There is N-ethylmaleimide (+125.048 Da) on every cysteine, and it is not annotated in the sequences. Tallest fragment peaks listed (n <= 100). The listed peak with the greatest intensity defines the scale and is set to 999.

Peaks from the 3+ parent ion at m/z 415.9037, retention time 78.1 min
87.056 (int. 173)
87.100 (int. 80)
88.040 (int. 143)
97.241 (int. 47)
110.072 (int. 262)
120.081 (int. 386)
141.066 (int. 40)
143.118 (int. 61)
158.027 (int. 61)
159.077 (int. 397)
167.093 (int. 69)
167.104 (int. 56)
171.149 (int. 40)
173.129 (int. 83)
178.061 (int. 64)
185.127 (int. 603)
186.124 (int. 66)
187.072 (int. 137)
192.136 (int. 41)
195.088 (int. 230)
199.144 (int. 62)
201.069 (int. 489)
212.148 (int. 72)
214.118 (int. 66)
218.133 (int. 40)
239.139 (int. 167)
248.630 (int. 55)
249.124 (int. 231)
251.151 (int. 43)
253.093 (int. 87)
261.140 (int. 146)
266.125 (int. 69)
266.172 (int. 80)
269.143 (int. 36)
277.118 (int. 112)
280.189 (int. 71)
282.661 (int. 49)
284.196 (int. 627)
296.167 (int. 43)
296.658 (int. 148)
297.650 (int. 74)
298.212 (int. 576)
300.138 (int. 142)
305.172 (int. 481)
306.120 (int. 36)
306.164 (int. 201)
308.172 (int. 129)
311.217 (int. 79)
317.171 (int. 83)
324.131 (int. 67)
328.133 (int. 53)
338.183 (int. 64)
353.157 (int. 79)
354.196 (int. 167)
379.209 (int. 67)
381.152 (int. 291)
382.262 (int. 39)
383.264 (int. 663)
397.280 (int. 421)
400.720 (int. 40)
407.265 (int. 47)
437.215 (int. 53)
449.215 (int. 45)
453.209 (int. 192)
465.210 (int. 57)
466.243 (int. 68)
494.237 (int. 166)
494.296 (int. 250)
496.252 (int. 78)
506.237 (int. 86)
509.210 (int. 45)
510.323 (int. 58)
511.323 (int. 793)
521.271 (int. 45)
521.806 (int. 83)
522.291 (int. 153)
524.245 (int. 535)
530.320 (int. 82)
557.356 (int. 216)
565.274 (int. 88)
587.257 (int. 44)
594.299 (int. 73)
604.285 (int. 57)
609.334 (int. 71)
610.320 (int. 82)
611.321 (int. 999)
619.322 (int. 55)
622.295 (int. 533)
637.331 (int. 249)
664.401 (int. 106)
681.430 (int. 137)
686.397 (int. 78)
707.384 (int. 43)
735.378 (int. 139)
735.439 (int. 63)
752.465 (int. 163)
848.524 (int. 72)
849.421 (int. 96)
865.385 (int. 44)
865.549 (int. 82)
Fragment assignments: 87.056 (imm N), 88.040 (a1), 110.072 (imm H), 159.077 (a2), 185.127 (y1), 187.072 (b2), 199.144 (y3²⁺), 266.125 (internal AGH), 298.212 (y2), 308.172 (internal GHI), 353.157 (a4), 379.209 (internal AGHI), 381.152 (b4), 397.280 (y3), 466.243 (a5), 494.237 (b5), 494.296 (y4-NH3), 511.323 (y4), 521.806 (y10-NH3²⁺), 522.291 (b11-H2O²⁺), 530.320 (y10²⁺), 565.274 (b6), 594.299 (a7), 604.285 (b7-H2O), 622.295 (b7), 664.401 (y6-NH3), 681.430 (y6), 707.384 (a8), 735.378 (b8), 735.439 (y7-NH3), 752.465 (y7), 848.524 (y8-NH3), 849.421 (b9), 865.549 (y8)
Leading candidate: DAGHIAGLNVLR(+10) (very strong)
Modified residues: a heavy SILAC label on R12
Elemental formula: C47[13C]6H90N14[15N]4O16
Monoisotopic mass: 1244.6865 Da
Precursor mass error: +2.2 ppm
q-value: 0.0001
Precursor neutral mass: 1244.689 Da

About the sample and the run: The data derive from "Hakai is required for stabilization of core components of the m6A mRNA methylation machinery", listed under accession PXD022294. The sample originates from Drosophila melanogaster. Recorded for this sample: strain: S2R+; material: cells; silac mix: Hakai knockdown (heavy) vs lacZ control knockdown (light), forward. Proteins were subjected to digestion with trypsin. Fragment spectra were generated by HCD and measured on Q Exactive Plus.